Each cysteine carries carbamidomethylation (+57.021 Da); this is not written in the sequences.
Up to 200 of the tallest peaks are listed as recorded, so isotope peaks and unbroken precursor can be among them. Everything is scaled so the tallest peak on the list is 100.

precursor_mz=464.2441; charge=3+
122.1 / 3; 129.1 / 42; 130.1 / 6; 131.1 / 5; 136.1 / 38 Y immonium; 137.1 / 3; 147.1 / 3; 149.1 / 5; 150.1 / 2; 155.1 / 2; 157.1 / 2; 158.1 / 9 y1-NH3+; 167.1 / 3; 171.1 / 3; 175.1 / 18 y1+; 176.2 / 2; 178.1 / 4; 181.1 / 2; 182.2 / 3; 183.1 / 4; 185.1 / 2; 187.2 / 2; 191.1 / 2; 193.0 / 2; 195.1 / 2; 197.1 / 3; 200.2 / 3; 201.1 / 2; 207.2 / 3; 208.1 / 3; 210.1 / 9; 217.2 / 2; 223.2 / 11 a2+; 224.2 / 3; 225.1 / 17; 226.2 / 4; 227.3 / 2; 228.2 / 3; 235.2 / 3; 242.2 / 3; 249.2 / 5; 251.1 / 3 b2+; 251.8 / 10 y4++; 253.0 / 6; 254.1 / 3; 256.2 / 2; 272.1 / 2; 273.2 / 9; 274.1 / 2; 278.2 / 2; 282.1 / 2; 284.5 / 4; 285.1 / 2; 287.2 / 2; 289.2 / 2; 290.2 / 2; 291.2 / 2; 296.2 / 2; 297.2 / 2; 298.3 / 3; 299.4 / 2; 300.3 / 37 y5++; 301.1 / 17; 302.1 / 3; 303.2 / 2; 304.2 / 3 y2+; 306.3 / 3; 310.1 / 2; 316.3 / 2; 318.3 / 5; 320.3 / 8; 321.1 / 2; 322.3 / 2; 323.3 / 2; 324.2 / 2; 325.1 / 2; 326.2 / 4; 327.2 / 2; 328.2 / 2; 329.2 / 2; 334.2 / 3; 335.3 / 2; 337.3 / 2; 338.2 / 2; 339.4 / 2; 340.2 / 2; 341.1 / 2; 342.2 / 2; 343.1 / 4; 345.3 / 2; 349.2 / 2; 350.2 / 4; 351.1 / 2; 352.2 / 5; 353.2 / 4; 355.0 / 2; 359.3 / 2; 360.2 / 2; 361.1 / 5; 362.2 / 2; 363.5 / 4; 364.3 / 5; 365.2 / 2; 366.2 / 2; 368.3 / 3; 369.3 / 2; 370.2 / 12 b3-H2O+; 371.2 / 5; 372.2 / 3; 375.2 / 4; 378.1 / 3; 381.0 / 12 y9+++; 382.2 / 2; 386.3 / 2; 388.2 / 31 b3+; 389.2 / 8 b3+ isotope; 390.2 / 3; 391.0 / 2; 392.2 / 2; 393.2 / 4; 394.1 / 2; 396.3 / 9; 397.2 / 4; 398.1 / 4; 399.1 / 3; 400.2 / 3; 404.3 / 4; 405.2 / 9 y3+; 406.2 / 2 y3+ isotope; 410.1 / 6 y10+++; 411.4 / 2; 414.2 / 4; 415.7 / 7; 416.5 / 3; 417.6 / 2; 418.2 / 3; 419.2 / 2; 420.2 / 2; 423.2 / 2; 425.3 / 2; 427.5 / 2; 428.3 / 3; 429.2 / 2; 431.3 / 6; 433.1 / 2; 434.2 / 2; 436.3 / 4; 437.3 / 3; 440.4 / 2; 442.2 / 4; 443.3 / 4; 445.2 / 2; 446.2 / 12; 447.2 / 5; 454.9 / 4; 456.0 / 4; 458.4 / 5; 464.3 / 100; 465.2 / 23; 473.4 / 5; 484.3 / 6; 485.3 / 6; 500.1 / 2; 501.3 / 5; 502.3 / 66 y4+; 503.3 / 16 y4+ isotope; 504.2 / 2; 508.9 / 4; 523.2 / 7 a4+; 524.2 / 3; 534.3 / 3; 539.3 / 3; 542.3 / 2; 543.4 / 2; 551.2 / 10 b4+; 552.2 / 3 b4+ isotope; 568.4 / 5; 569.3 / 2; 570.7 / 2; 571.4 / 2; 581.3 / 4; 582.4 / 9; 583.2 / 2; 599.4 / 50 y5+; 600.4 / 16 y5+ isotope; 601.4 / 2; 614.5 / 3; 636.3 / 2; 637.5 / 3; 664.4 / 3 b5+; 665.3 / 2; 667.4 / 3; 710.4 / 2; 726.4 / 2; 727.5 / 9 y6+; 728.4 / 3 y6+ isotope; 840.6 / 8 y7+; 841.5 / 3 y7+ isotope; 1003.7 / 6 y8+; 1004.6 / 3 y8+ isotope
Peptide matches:
  YSHYLKPPTER [99%]
PTMs: none; Stretches of unproven order: none

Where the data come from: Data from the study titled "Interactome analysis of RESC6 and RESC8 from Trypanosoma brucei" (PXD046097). This sample is of Trypanosoma brucei origin. Proteolytic enzyme: trypsin. Tandem mass spectra were obtained on Orbitrap Fusion Lumos by means of HCD fragmentation. Fragments were measured at unit resolution, so match them within 0.5 m/z.